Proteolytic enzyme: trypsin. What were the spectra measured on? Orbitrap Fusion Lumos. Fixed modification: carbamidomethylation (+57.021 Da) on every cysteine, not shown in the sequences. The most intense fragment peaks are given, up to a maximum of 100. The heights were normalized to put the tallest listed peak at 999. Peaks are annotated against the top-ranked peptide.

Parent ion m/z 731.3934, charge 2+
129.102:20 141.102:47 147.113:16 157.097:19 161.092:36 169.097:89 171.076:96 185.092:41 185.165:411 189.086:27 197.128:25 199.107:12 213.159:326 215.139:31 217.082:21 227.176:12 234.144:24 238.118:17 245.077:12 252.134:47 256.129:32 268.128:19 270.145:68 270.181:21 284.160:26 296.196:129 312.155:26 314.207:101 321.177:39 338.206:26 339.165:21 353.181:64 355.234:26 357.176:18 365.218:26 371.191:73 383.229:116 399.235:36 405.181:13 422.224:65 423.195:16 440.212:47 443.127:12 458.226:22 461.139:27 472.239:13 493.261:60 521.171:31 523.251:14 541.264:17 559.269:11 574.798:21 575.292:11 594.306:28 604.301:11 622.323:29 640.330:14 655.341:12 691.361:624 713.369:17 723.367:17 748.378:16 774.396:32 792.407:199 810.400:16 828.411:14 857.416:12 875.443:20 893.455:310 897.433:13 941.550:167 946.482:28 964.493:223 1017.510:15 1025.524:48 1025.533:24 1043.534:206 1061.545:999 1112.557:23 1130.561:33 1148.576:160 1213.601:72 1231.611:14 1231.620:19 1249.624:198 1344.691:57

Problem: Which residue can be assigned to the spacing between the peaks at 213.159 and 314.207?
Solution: The gap is 101.048, which matches threonine (T), residue mass 101.048.

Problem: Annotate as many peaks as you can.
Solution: {"147.11": "y1", "234.14": "y2", "321.18": "y3", "422.22": "y4", "493.26": "y5", "594.31": "y6", "691.36": "y7", "792.41": "y8", "893.46": "y9", "964.49": "y10", "1061.55": "y11", "1148.58": "y12", "574.80": "y12^2+", "1249.62": "y13", "213.16": "b2", "314.21": "b3", "129.10": "y1-H2O", "774.40": "y8-H2O", "875.44": "y9-H2O", "946.48": "y10-H2O", "1043.53": "y11-H2O", "1130.56": "y12-H2O", "1231.62": "y13-H2O", "1344.69": "y14-H2O", "296.20": "b3-H2O", "383.23": "b4-H2O", "185.17": "a2", "141.10": "int. PA-CO", "157.10": "int. SP-CO", "161.09": "int. TS-CO", "169.10": "int. PA", "171.08": "int. TS-H2O", "185.09": "int. SP", "189.09": "int. TS", "197.13": "int. LT-H2O", "199.11": "int. TP", "215.14": "int. LT", "238.12": "int. SPA-H2O", "252.13": "int. PAT-H2O", "256.13": "int. SPA", "270.15": "int. PAT", "357.18": "int. TSPA", "371.19": "int. PATT", "458.23": "int. PTATS"}

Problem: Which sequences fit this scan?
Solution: VLTSPATTPTATSSK
Estimated confidence: 0.99

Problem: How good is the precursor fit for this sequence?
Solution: Calculation gives m/z 731.3934, hence an error of 0.0 ppm.

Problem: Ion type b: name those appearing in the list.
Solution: b2 and b3.

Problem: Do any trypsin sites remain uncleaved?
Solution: Zero missed sites.